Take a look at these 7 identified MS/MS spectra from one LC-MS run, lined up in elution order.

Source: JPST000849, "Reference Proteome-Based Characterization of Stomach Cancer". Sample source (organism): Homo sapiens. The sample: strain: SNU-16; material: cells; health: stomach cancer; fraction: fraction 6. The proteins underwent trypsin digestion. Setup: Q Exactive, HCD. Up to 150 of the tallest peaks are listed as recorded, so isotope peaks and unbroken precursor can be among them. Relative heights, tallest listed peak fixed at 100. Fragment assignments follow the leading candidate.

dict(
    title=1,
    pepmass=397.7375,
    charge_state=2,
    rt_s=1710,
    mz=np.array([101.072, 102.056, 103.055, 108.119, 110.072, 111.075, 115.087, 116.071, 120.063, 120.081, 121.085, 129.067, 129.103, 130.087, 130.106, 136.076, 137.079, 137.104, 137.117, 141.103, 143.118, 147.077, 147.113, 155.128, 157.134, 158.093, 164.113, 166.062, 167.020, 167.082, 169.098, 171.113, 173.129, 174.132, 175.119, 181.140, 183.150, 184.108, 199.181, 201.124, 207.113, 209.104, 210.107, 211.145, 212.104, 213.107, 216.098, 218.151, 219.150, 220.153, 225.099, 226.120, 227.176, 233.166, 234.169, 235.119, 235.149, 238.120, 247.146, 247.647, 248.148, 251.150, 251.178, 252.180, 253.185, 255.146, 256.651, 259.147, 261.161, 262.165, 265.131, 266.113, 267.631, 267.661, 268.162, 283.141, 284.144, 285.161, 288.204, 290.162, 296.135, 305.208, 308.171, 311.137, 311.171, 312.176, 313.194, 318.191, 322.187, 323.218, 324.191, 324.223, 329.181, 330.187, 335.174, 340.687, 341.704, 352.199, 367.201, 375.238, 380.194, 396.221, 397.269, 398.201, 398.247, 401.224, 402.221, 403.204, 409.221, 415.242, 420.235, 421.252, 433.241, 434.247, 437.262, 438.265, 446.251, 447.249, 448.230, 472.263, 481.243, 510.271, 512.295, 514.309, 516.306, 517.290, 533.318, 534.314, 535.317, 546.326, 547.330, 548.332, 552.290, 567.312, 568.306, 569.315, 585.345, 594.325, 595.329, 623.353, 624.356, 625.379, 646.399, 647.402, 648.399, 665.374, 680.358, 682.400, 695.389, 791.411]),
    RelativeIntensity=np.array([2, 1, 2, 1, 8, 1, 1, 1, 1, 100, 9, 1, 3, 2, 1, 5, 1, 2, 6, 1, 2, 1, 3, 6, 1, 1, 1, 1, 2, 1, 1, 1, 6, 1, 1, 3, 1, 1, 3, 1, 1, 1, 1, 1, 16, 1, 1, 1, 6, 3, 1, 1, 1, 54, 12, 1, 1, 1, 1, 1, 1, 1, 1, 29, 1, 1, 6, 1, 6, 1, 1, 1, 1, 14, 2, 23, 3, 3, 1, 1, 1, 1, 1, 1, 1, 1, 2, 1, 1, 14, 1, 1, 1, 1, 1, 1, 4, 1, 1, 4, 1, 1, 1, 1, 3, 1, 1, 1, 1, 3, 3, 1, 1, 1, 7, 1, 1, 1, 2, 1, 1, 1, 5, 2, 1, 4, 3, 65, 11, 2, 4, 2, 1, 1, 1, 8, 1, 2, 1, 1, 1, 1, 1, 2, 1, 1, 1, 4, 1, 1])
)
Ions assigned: y1 155.128, y2 252.180, y3 323.218, y4 437.262, y5 534.314, y5++ 267.661, y6 647.402, b2 261.161, b4 472.263, y1-H2O 137.117, y2-H2O 234.169, y3-H2O 305.208, y4-NH3 420.235, y5-NH3 517.290, y5-NH3++ 259.147, a2 233.166, internal-AP-CO 141.103, internal-AP 169.098, internal-LP-CO 183.150, internal-PN-CO 184.108, internal-LP 211.145, internal-PN 212.104, internal-PNA 283.141, internal-PNAP 380.194, F immonium 120.081, F immonium isotope 121.085, internal-PN isotope 213.107, y2 isotope 253.185, b2 isotope 262.165, y5++ isotope 268.162, internal-PNA isotope 284.144, y3 isotope 324.223, y4 isotope 438.265, y5 isotope 535.317
Call: FLPNAPK(+8) (99%)
PTMs: a heavy SILAC label on K7
Calculated monoisotopic mass: 793.4578 Da
Backbone bonds with an ion: 6 of 6
Protein: ATP-dependent RNA helicase DDX1 (DDX1, Q92499)
Organism: Homo sapiens
Residues the ladder does not order: none

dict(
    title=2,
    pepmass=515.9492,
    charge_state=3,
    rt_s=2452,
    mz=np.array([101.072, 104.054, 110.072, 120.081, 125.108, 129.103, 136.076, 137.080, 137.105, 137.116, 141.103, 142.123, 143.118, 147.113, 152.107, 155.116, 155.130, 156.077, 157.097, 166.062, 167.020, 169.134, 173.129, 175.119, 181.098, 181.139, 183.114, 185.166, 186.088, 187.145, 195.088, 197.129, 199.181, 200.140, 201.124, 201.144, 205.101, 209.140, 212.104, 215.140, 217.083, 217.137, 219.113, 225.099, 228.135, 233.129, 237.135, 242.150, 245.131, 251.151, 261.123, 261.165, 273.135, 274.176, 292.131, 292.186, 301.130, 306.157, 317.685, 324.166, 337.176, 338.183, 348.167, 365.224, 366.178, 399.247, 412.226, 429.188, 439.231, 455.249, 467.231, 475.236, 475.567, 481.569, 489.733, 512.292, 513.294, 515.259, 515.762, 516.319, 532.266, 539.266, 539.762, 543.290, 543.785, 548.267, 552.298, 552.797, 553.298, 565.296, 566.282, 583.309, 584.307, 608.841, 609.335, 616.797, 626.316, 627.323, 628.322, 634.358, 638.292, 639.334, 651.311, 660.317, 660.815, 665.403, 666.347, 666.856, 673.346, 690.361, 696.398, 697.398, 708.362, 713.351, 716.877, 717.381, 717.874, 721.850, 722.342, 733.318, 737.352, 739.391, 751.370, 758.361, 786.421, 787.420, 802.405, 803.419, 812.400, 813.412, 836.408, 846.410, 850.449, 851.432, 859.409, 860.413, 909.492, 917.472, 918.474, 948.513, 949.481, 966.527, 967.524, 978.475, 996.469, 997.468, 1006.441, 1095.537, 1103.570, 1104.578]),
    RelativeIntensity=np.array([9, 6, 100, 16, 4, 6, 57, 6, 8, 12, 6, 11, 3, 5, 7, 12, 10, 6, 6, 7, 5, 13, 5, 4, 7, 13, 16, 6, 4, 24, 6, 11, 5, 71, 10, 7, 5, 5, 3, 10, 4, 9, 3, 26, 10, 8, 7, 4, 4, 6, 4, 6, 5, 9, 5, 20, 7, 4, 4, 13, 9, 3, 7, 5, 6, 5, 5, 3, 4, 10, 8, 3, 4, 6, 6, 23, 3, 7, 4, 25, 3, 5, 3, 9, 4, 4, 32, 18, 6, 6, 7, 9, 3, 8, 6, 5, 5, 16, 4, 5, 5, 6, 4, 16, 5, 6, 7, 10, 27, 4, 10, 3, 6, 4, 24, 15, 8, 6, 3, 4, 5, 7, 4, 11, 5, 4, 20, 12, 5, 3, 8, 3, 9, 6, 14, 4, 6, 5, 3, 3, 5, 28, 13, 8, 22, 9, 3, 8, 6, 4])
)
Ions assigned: y1 155.130, y2 292.186, y3 455.249, y4 583.309, y5 696.398, y7 909.492, y8 966.527, y9 1103.570, y9++ 552.298, y10++ 608.841, y11++ 666.347, y12++ 716.877, b2 215.140, b7 751.370, b8 850.449, y1-H2O 137.116, y2-H2O 274.176, y4-H2O 565.296, y4-NH3 566.282, y8-NH3 949.481, y9-NH3++ 543.785, y12-NH3++ 708.362, b2-H2O 197.129, a2 187.145, internal-DIH 366.178, internal-QYH 429.188, Q immonium 101.072, H immonium 110.072, Y immonium 136.076, Y immonium isotope 137.080, y9++ isotope 552.797, y9++ 2nd isotope 553.298, y4 isotope 584.307, y5 isotope 697.398, y12++ isotope 717.381, y8 isotope 967.524, y9 isotope 1104.578
Call: LTDIHGNVLQYHK(+8) (99%)
PTMs: a heavy SILAC label on K13
Calculated monoisotopic mass: 1544.8191 Da
Backbone bonds with an ion: 12 of 12
Protein: 3'(2'),5'-bisphosphate nucleotidase 1 (BPNT1, O95861)
Organism: Homo sapiens
Residues the ladder does not order: none

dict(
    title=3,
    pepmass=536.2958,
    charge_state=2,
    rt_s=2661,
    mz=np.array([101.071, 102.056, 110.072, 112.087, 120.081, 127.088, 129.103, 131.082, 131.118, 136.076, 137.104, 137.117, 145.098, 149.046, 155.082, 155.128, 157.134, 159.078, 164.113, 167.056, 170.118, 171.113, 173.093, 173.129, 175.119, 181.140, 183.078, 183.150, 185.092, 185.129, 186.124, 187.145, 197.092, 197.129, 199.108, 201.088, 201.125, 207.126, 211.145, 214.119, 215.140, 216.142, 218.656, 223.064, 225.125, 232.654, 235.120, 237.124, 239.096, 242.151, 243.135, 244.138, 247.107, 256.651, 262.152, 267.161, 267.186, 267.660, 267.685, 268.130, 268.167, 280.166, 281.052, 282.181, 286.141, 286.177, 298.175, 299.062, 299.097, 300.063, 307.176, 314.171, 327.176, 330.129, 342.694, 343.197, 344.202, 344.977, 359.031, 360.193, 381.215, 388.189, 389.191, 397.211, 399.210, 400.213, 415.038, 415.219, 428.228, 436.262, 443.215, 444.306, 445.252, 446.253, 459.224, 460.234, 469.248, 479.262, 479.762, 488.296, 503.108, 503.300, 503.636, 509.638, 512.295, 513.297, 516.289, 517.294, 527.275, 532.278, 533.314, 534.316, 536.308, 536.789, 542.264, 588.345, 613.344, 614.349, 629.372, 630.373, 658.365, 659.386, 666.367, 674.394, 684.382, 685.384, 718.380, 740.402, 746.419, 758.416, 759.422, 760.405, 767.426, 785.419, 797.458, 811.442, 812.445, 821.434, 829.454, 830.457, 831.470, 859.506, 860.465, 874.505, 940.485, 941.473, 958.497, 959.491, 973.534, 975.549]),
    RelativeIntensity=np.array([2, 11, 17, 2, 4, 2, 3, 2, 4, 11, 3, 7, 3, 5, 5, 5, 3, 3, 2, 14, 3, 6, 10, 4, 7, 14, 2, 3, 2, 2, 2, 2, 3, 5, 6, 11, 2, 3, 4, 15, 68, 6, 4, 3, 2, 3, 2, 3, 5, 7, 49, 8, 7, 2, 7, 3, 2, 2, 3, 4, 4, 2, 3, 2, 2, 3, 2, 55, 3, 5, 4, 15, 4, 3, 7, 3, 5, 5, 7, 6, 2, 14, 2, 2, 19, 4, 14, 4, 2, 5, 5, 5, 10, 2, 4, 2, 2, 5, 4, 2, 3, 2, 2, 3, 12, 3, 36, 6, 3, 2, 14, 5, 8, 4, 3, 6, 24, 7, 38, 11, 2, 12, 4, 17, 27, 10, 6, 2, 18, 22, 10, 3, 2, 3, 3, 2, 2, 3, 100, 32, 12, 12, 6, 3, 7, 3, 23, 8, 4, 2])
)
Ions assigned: y1 181.140, y2 344.202, y3 445.252, y4 516.289, y5 629.372, y6 758.416, y7 829.454, y8 958.497, b2 243.135, b3 314.171, b4 443.215, y1-NH3 164.113, y2-NH3 327.176, y3-NH3 428.228, y6-H2O 740.402, y7-H2O 811.442, y8-H2O 940.485, y8-NH3 941.473, b2-H2O 225.125, a2 215.140, a3 286.177, a4 415.219, internal-AT-CO 145.098, internal-AT-H2O 155.082, internal-IA-CO 157.134, internal-AT 173.093, internal-EA-H2O 183.078, internal-IA 185.129, internal-EA 201.088, internal-EAE 330.129, E immonium 102.056, Y immonium 136.076, a2 isotope 216.142, b2 isotope 244.138, y3 isotope 446.253, y4 isotope 517.294, y5 isotope 630.373, y6 isotope 759.422, y7-H2O isotope 812.445, y7 isotope 830.457
Call: LEAEIATYR(+6) (99%)
PTMs: a heavy SILAC label on R9
Calculated monoisotopic mass: 1070.5704 Da
Backbone bonds with an ion: 8 of 8
Protein: Keratin, type I cytoskeletal 18 (KRT18, P05783)
Organism: Homo sapiens
Residues the ladder does not order: none

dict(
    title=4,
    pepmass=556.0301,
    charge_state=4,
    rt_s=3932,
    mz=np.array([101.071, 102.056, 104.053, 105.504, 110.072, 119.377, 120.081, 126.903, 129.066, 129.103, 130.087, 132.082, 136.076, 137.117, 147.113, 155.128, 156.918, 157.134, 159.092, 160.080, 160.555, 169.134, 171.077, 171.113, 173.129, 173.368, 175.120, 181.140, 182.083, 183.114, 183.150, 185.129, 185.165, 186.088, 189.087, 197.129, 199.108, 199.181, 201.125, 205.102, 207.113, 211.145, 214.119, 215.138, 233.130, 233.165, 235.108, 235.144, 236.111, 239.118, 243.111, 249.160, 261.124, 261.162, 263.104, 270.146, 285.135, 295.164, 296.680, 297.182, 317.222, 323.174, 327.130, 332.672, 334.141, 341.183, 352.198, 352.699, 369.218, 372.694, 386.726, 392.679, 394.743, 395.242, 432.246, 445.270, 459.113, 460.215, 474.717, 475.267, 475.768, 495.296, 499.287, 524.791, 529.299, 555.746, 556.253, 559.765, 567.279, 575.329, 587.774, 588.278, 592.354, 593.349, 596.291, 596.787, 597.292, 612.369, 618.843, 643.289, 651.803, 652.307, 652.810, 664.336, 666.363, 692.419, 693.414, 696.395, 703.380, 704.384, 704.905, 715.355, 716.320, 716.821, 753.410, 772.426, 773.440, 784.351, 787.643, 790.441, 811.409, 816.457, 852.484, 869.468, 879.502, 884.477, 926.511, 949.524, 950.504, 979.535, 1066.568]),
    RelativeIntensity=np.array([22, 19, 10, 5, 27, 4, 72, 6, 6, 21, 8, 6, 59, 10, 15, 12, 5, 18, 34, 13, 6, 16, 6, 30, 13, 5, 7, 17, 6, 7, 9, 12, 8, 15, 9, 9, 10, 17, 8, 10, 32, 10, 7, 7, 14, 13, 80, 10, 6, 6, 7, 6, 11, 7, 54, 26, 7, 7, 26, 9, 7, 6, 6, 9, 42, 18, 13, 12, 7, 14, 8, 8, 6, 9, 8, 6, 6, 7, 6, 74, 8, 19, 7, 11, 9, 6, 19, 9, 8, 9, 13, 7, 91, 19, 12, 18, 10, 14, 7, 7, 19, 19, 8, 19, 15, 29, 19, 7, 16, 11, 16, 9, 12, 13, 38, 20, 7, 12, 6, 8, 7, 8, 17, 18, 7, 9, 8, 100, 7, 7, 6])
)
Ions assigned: y1 181.140, y4 495.296, y5 592.354, y5++ 296.680, y7 790.441, b2 235.108, b6 784.351, b6++ 392.679, b10++ 587.774, b11++ 651.803, b12++ 716.320, b17+++ 643.289, y5-NH3 575.329, y7-H2O 772.426, y7-NH3 773.440, y7-H2O++ 386.726, a2 207.113, internal-GGQ 243.111, Q immonium 101.071, E immonium 102.056, H immonium 110.072, F immonium 120.081, Y immonium 136.076, b2 isotope 236.111, y5++ isotope 297.182, b10++ isotope 588.278, b11++ isotope 652.307, b11++ 2nd isotope 652.810, b12++ isotope 716.821
Call: SFFHQHYLGGQEPTPSNIR(+6) (99%)
PTMs: a heavy SILAC label on R19
Calculated monoisotopic mass: 2220.0808 Da
Backbone bonds with an ion: 9 of 18
Protein: Large proline-rich protein BAG6 (BAG6, P46379)
Organism: Homo sapiens
Residues the ladder does not order: S1-F2, F3-H6, Y7-G10, P13-T14, S16-N17

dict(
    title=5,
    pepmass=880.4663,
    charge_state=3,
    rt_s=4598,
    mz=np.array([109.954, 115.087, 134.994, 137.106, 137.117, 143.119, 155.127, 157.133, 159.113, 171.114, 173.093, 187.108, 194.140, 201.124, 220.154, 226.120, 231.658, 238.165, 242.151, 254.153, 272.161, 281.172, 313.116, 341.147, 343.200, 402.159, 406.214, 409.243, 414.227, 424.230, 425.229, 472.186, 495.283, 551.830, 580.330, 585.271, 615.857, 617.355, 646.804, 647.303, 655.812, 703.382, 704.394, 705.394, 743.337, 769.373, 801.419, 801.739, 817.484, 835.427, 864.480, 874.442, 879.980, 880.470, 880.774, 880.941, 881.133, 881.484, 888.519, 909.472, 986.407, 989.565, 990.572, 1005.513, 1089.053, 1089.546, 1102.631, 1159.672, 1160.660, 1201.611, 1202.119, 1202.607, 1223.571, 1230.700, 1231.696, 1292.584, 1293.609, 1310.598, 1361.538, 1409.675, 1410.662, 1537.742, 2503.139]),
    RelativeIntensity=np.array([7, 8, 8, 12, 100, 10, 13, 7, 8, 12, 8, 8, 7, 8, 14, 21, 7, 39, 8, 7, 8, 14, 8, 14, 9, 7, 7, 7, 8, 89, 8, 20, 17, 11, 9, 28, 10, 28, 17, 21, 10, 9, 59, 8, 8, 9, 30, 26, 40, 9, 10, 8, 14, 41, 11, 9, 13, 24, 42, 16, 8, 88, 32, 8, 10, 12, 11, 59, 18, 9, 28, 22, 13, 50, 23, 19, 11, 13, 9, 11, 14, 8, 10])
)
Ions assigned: y1 155.127, y4 424.230, y6 617.355, y7 704.394, y8 817.484, y8++ 409.243, y9 888.519, y10 989.565, y10++ 495.283, y11 1102.631, y11++ 551.830, y12 1159.672, y12++ 580.330, y13 1230.700, y13++ 615.857, y23++ 1089.053, y25++ 1201.611, y25+++ 801.419, b2 238.165, b8 909.472, b12 1223.571, b13 1310.598, b13++ 655.812, b14 1409.675, b16 1537.742, b16++ 769.373, y1-H2O 137.117, y4-H2O 406.214, y5-NH3++ 272.161, b2-H2O 220.154, b13-H2O 1292.584, b13-NH3 1293.609, b13-H2O++ 646.804, b13-NH3++ 647.303, precursor+++ 880.470, internal-VA-CO 143.119, internal-SV-CO 159.113, internal-VA 171.114, internal-TA 173.093, internal-SV 187.108, internal-GK(+8) 194.140, internal-IS 201.124, internal-PQ 226.120, internal-AGI 242.151, internal-SGK(+8) 281.172, internal-PQD 341.147, internal-AGIT 343.200, internal-PQDM 472.186, internal-PQDMI 585.271, y4 isotope 425.229, y7 isotope 705.394, y10 isotope 990.572, y23++ isotope 1089.546, y13 isotope 1231.696
Call: TK(+8)PQDMISAGGESVAGITAISGK(+8)PGDK(+8) (99%)
PTMs: a heavy SILAC label on K2, a heavy SILAC label on K23 and a heavy SILAC label on K27
Calculated monoisotopic mass: 2638.3698 Da
Backbone bonds with an ion: 15 of 26
Protein: Calpastatin (CAST, P20810)
Organism: Homo sapiens
Residues the ladder does not order: T1-K2, P3-Q4, D5-S8, A9-E12, G22-K23, P24-D26

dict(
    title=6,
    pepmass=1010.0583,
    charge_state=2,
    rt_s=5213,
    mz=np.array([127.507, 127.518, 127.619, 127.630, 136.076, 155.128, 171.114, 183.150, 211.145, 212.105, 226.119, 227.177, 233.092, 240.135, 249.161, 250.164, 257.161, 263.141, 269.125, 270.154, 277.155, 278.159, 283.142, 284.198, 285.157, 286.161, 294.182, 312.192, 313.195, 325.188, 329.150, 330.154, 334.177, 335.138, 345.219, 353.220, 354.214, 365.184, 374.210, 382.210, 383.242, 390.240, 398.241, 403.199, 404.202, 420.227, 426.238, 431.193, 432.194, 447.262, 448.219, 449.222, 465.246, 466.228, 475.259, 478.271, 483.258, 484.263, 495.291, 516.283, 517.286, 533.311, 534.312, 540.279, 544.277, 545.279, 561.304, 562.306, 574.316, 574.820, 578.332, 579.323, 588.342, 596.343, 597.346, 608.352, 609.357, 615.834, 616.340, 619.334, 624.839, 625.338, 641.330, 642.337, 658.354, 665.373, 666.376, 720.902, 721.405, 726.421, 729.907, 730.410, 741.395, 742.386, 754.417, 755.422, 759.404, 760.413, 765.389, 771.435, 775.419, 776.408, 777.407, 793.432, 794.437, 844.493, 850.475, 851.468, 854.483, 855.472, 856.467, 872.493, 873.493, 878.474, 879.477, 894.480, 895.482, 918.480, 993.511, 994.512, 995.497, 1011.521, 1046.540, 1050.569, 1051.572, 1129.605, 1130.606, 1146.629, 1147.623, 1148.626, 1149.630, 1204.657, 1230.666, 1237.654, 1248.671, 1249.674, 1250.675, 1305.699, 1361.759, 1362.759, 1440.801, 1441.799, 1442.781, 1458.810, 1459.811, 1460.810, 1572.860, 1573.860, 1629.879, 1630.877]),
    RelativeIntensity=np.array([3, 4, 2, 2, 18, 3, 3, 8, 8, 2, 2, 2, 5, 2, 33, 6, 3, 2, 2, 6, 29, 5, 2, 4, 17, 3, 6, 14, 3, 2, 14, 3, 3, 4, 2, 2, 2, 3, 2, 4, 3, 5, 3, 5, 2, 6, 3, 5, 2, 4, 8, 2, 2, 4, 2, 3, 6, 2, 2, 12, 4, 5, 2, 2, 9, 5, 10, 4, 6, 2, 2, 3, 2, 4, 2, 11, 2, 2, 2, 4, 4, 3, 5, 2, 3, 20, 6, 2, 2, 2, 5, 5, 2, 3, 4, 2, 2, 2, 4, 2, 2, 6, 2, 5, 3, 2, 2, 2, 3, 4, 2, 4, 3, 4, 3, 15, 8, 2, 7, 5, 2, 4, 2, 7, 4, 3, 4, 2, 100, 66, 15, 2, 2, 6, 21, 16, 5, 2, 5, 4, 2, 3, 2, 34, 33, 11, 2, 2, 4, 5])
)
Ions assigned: y1 155.128, y2 270.154, y3 383.242, y5 608.352, y6 665.373, y7 793.432, y8 894.480, y10 1050.569, y11 1147.623, y11++ 574.316, y12 1248.671, y12++ 624.839, y13 1361.759, y14 1458.810, y14++ 729.907, y15 1572.860, y16 1629.879, b2 277.155, b3 390.240, b4 447.262, b5 561.304, b6 658.354, b7 771.435, b8 872.493, y7-H2O 775.419, y7-NH3 776.408, y11-H2O 1129.605, y11-NH3 1130.606, y12-H2O 1230.666, y12-H2O++ 615.834, y14-H2O 1440.801, y14-H2O++ 720.902, b5-NH3 544.277, b6-NH3 641.330, b7-NH3 754.417, b8-H2O 854.483, b8-NH3 855.472, a2 249.161, a5 533.311, a8 844.493, internal-LG 171.114, internal-PL-CO 183.150, internal-PL 211.145, internal-NP 212.105, internal-PQ 226.119, internal-IL 227.177, internal-GNP 269.125, internal-QGP 283.142, internal-ILG 284.198, internal-LGN 285.157, internal-PLT-H2O 294.182, internal-PLT 312.192, internal-NPL 325.188, internal-LGNP 382.210, internal-ILGN 398.241, internal-NPLT 426.238, internal-PGVTQ 483.258, internal-PGVTQG 540.279, Y immonium 136.076, a2 isotope 250.164, b2 isotope 278.159, internal-LGN isotope 286.161, internal-PLT isotope 313.195, internal-PGVTQ isotope 484.263, a5 isotope 534.312, b5-NH3 isotope 545.279, b5 isotope 562.306, y11++ isotope 574.820, y5 isotope 609.357, y12-H2O++ isotope 616.340, y12++ isotope 625.338, b6-NH3 isotope 642.337, y6 isotope 666.376, y14-H2O++ isotope 721.405, y14++ isotope 730.410, b7-NH3 isotope 755.422, y7-NH3 isotope 777.407, y7 isotope 794.437, b8-NH3 isotope 856.467, b8 isotope 873.493, y8 isotope 895.482, y10 isotope 1051.572, y11 isotope 1148.626, y11 2nd isotope 1149.630, y12 isotope 1249.674, y12 2nd isotope 1250.675, y13 isotope 1362.759, y14-H2O isotope 1441.799, y14 isotope 1459.811, y14 2nd isotope 1460.810, y15 isotope 1573.860, y16 isotope 1630.877
Call: YILGNPLTPGVTQGPQIDK(+8) (99%)
PTMs: a heavy SILAC label on K19
Calculated monoisotopic mass: 2018.0928 Da
Backbone bonds with an ion: 15 of 18
Protein: Aldehyde dehydrogenase 1A1 (ALDH1A1, P00352)
Organism: Homo sapiens
Residues the ladder does not order: Y1-I2, G10-V11, P15-Q16

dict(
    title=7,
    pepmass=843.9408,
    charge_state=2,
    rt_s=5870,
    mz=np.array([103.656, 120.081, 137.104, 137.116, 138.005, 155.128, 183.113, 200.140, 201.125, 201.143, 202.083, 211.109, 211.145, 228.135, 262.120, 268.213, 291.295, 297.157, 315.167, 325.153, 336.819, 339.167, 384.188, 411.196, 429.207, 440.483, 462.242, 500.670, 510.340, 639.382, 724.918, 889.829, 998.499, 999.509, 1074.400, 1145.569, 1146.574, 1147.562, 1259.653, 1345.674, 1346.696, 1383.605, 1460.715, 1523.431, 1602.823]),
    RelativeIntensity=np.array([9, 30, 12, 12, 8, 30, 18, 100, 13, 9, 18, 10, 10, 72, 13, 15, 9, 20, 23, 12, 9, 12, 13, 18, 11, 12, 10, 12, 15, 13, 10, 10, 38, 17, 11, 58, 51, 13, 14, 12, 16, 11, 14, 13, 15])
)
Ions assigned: y1 155.128, y2 268.213, y4 510.340, y5 639.382, y8 998.499, y9 1145.569, y11 1345.674, b2 228.135, b4 429.207, y1-H2O 137.116, b2-NH3 211.109, b3-NH3 325.153, b4-H2O 411.196, a2 200.140, internal-SL-H2O 183.113, internal-SL 201.125, internal-NS 202.083, internal-FN 262.120, internal-LNS-H2O 297.157, internal-LNS 315.167, F immonium 120.081, a2 isotope 201.143, y8 isotope 999.509, y9 isotope 1146.574
Call: NLNSLFNNMEELIK(+8) (99%)
PTMs: a heavy SILAC label on K14
Calculated monoisotopic mass: 1685.8538 Da
Backbone bonds with an ion: 9 of 13
Protein: Kinesin-like protein KIF11 (KIF11, P52732)
Organism: Homo sapiens
Residues the ladder does not order: N1-L2, N7-M9, E11-L12